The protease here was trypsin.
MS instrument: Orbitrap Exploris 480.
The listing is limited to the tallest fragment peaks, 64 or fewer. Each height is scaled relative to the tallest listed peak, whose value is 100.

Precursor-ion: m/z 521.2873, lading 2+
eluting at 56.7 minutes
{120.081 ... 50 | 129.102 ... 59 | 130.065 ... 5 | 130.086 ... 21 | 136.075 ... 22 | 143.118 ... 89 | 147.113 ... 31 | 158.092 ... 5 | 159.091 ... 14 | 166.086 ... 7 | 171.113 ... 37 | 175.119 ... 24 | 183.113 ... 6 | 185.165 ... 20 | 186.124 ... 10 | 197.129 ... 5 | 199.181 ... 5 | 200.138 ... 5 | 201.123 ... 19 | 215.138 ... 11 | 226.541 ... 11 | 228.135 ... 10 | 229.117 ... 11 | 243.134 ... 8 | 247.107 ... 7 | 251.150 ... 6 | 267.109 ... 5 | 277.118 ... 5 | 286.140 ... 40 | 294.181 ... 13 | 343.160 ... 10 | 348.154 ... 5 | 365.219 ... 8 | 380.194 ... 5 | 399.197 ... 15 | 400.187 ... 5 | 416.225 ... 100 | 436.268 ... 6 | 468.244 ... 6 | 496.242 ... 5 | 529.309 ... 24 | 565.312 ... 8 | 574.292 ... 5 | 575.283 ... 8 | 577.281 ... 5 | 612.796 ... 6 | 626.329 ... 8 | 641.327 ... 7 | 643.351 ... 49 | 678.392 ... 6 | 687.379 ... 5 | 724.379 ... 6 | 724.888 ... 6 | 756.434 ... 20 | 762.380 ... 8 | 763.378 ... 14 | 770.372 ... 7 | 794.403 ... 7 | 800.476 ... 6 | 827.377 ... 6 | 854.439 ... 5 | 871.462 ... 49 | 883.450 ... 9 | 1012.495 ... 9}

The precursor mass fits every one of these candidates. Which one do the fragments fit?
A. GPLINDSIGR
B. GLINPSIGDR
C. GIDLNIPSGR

C fits best.

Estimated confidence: near certain
Fragment ions: 416.225 (y4), 143.118 (a2), 643.351 (y6), 871.462 (y8), 286.140 (b3), 171.113 (b2), 175.119 (y1), 529.309 (y5), 756.434 (y7), 201.123 (internal-ID-CO), 399.197 (y4-NH3), 229.117 (internal-ID), 343.160 (internal-DLN), 228.135 (internal-LN), 626.329 (y6-NH3), 496.242 (b5-NH3), 200.138 (internal-LN-CO), 158.092 (y1-NH3), 854.439 (y8-NH3)